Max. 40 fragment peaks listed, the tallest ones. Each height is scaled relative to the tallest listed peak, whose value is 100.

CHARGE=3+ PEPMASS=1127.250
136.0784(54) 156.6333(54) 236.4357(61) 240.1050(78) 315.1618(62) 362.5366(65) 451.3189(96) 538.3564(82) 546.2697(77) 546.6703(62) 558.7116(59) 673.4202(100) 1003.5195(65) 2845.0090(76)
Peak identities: 673.4202 -> b4 | 451.3189 -> y1 | 538.3564 -> y2 | 136.0784 -> imm. Y
Rank 1: [+304.2071]-TGPLGC[+57.0215]NSYDNLDSVSSVLLQSTESK[+304.2071] (about even, 60%)

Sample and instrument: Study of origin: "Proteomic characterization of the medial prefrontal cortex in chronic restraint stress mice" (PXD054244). The sample was sourced from Mus musculus. Experimental condition: material: medial prefrontal cortex. The protease used was trypsin. The instrument in this experiment was Orbitrap Fusion Lumos.